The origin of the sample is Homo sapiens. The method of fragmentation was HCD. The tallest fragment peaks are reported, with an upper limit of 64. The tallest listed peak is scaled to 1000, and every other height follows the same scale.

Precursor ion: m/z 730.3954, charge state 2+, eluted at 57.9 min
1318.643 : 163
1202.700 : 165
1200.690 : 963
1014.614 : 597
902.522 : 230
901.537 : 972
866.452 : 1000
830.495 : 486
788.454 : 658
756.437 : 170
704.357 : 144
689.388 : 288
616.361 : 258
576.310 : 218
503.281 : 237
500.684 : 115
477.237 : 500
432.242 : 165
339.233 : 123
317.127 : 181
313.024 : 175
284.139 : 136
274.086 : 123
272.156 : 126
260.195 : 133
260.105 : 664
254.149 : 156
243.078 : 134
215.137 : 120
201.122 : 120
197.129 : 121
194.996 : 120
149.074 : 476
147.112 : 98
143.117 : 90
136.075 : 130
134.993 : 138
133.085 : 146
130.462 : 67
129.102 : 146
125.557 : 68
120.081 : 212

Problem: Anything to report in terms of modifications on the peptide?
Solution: No reportable modification.

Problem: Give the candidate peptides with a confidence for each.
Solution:
* MQGEIATILAGDIK - very strong, 99%

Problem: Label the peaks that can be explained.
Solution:
129.102	y1-H2O
147.112	y1
197.129	int(TI-H2O)
215.137	int(TI)
243.078	b2-NH3
260.105	b2
260.195	y2
317.127	b3
432.242	y4
503.281	y5
616.361	y6
830.495	y8
901.537	y9
1014.614	y10
1200.690	y12

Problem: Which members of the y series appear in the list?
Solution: y1, y2, y4, y5, y6, y8, y9, y10 and y12.

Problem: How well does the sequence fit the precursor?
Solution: A theoretical m/z of 730.3949 puts the error at +0.7 ppm.

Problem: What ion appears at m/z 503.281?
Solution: What appears at m/z 503.281 is y5, namely the last 5 residues (AGDIK), charge 1+.